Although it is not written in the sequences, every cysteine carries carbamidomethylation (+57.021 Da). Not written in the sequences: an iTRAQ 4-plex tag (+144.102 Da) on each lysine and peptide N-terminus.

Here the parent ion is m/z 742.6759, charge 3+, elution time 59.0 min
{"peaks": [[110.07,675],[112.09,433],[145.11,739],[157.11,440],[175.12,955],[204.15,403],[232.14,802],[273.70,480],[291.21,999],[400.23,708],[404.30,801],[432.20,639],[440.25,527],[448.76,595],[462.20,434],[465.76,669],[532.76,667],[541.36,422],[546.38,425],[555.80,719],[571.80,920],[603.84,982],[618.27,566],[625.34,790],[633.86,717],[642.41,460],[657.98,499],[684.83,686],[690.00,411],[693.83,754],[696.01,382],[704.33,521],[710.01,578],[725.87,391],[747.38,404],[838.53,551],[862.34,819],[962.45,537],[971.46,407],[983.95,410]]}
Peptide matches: {"SMS[Phospho]ADEDLQEPSRRPQR": "85%"}
Mods: phosphorylation on S3
Mass error: +1.8 ppm
Source protein: Negative elongation factor E (Nelfe, P19426)
Residues: 113-129
Observed mass: 2225.006 Da
Residues whose order the peaks leave open: M2-D7, L8-E10, P11-R14, P15-Q16
Fragment matches:
112.09: imm R-NH3
145.11: tag ion
157.11: y1-H2O
175.12: y1
204.15: a1
232.14: b1
400.23: y3
432.20: b3-H3PO4
440.25: y7-NH3^2
448.76: y7^2
618.27: b5-H3PO4
625.34: y10-NH3^2
633.86: y10^2
710.01: prec-H3PO4^3
747.38: y12-NH3^2
862.34: b7-H3PO4

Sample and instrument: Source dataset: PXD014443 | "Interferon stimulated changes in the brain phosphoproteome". The sample was taken from Mus musculus. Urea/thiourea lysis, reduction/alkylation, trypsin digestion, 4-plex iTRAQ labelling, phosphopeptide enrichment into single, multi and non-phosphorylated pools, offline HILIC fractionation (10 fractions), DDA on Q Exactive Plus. The protease here was trypsin.